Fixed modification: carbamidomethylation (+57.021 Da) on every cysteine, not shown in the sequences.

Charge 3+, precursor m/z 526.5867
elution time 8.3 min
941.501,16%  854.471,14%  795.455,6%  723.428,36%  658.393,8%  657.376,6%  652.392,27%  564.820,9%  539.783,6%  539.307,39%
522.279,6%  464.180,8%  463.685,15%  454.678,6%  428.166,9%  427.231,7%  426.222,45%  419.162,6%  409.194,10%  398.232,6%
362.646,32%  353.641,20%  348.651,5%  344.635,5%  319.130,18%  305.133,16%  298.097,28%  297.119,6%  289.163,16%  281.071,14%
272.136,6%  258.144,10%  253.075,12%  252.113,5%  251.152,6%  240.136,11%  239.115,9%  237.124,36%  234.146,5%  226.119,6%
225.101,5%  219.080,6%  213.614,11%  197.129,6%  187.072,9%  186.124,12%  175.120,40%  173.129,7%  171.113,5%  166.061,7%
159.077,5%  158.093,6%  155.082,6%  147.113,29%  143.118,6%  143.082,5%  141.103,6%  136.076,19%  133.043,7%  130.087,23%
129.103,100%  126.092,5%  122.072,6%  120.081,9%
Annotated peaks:
y1 +R 175.120
y2 +N 289.163
y3 +H 426.222
y3(2+) 213.614
y4 +I 539.307
y5 +L 652.392
y6 +A 723.428
y7 +M 854.471
y8 +S 941.501
y9(2+) +H 539.783
b2 +CH 298.097
b5(2+) +TTH 319.130
b6(2+) +S 362.646
b7(2+) +M 428.166
b8(2+) +A 463.685
y1-NH3 158.093
y2-NH3 272.136
y3-NH3 409.194
y4-NH3 522.279
b6-H2O(2+) 353.641
b7-H2O(2+) 419.162
b8-H2O(2+) 454.678
a1 133.043
int SM 219.080
int HS 225.101
int HT 239.115
int IH 251.152
Plausible peptides:
1) CHTTHSMALIHNR (confidence 99%)
Modified residues: only the fixed ones
Error: +2.0 ppm
Protein match: DNA replication licensing factor MCM4 (MCM4, P33991)
Species: Homo sapiens

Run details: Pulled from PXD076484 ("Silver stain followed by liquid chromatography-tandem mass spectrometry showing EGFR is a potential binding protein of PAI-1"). The sample was sourced from Homo sapiens. The protein sample was treated with trypsin for digestion. Instrument and fragmentation method: Q Exactive Plus, HCD.